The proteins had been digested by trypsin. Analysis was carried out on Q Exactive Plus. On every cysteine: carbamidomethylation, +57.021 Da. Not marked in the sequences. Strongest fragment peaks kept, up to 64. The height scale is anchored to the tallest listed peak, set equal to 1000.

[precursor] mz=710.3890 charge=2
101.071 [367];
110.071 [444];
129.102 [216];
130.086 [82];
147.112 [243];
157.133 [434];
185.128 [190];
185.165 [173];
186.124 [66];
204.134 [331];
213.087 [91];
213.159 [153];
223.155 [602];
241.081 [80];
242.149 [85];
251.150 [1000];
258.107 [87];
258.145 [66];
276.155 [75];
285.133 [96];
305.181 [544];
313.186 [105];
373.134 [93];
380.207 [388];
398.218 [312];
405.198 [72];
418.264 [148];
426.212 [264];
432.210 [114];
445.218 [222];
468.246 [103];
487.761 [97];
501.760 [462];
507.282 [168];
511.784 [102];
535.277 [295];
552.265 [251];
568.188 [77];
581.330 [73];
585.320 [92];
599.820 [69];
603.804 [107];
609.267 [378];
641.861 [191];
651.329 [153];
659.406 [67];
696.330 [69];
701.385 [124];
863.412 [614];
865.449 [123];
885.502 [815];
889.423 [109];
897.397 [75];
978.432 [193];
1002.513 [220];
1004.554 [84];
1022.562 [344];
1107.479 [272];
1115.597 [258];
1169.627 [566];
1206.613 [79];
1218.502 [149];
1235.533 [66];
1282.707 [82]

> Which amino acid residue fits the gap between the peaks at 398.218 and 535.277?
The residue mass of histidine (H) is 137.059, which matches the gap of 137.059.

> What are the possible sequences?
1) HLFHPEQLITGK	99%

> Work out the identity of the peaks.
147.112 y1
204.134 y2
305.181 y3
418.264 y4
659.406 y6
885.502 y8
1022.562 y9
511.784 y9 2+
1169.627 y10
585.320 y10 2+
1282.707 y11
641.861 y11 2+
251.150 b2
398.218 b3
535.277 b4
889.423 b7
445.218 b7 2+
1002.513 b8
501.760 b8 2+
1115.597 b9
129.102 y1-H2O
130.086 y1-NH3
186.124 y2-H2O
1004.554 y9-H2O
380.207 b3-H2O
599.820 b10-H2O 2+
223.155 a2
507.282 a4
701.385 precursor-H2O 2+
242.149 internal QL
258.107 internal EQ
285.133 internal FH
468.246 internal PEQL
581.330 internal PEQLI
101.071 immonium Q
110.071 immonium H